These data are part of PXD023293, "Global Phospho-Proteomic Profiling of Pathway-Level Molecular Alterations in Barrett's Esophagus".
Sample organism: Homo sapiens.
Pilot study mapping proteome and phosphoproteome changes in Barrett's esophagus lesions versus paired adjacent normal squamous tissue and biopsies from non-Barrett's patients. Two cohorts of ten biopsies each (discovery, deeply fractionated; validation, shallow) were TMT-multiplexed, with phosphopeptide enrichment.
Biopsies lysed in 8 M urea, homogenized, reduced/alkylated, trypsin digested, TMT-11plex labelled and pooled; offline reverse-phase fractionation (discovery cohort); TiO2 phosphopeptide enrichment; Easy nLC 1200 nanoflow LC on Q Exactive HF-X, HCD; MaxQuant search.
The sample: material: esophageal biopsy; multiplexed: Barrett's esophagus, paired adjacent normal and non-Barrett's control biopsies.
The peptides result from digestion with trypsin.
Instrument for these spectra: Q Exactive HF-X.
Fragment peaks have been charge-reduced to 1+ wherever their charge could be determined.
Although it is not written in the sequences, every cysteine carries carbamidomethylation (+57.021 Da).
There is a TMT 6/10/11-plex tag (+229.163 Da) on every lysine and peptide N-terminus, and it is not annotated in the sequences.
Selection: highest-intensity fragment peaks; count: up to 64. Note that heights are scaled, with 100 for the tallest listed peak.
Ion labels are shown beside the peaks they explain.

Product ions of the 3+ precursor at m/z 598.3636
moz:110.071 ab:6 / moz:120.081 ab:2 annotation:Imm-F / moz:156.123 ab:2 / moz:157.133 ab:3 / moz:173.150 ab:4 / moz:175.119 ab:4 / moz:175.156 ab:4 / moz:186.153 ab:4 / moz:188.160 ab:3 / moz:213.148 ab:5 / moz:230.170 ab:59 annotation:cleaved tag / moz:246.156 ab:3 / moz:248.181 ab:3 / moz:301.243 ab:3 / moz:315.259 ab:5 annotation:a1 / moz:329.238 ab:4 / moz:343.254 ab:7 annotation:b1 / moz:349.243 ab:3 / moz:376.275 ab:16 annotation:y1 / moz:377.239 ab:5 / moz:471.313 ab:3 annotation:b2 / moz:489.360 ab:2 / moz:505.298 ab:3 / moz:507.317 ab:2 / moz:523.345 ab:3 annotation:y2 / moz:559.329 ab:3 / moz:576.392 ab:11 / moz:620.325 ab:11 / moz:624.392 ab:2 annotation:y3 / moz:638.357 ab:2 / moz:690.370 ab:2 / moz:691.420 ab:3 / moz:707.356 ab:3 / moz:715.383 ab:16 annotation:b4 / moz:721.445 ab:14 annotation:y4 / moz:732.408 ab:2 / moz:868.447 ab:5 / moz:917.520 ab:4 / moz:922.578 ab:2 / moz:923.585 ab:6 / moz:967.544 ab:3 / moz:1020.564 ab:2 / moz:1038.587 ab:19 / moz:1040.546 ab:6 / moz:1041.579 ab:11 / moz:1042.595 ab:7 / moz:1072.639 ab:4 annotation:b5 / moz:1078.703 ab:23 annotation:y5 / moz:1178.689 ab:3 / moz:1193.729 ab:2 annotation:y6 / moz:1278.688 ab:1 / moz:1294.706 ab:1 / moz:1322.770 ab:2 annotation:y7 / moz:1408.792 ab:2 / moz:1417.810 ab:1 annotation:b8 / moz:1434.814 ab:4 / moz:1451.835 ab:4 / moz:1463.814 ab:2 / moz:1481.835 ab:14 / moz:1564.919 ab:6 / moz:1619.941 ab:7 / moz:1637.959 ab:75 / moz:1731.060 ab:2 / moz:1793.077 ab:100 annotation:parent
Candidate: LQEDKPTFK
Est. probability: 0.99
Alternative assignments: none close
Molecular formula: C74[13C]12H140N15[15N]3O22; From protein: Caldesmon (CALD1, Q05682); Location: 451-459; Organism: Homo sapiens